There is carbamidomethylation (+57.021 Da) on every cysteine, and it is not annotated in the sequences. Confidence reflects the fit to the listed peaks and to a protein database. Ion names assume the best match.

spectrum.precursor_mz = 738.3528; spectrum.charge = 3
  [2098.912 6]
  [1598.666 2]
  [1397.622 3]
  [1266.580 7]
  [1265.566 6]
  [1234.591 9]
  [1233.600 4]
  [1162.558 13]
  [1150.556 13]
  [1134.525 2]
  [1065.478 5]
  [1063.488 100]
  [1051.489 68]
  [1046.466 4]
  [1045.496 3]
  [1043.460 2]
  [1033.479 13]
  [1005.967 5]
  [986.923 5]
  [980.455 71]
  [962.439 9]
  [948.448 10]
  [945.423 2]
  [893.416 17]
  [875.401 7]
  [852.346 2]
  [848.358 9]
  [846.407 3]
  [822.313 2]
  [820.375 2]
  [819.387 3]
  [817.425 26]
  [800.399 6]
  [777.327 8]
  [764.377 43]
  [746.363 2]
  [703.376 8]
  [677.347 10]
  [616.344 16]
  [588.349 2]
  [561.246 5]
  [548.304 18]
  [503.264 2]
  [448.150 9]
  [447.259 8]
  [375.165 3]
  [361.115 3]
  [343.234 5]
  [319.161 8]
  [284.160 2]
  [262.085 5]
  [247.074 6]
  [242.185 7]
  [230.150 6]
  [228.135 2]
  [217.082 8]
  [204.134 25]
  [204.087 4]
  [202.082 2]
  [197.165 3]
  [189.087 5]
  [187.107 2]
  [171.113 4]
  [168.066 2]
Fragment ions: 171.113 = int(VA); 187.107 = y2-NH3; 189.087 = int(SE-CO); 202.082 = int(SN); 204.134 = y2; 217.082 = int(SE); 230.150 = int(TK); 242.185 = b2; 247.074 = int(MD); 262.085 = int(TC); 319.161 = y3; 343.234 = b3; 361.115 = int(NMD); 447.259 = y4; 448.150 = int(SNMD); 503.264 = b4; 548.304 = y5; 588.349 = a5; 616.344 = b5; 677.347 = y6; 703.376 = b6; 746.363 = y7-H2O; 764.377 = y7; 800.399 = b7-NH3; 817.425 = b7; 875.401 = y8-H2O; 893.416 = y8; 948.448 = b8; 962.439 = y9-H2O; 980.455 = y9; 1033.479 = y10-H2O; 1045.496 = b9-H2O; 1046.466 = b9-NH3; 1051.489 = y10; 1063.488 = b9; 1150.556 = y11; 1162.558 = b10; 1233.600 = b11; 1265.566 = y12
Suggested sequence: KLTCLSNMDVASESETKDGK
Assignment confidence: 0.99
Elemental formula: C89H153N25O36S2
Calculated monoisotopic mass: 2212.0351 Da
Explained intensity: 85%
Protein match: Aminopeptidase (SMACR_00380, A0A8S8ZP02)
Residues: 272-291
Protein's organism: Sordaria macrospora
Order not fixed by the main ion series: K1-L2, G19-K20

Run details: The sample originates from Sordaria macrospora. Conditions of this sample: strain: R19027 (wild type); genotype: wild type; genome: PRJNA391581; material: mycelium; time: 7 days; medium: BMM liquid medium; method: trypsin digestion, pH 8. Enzymatic digestion was performed using trypsin.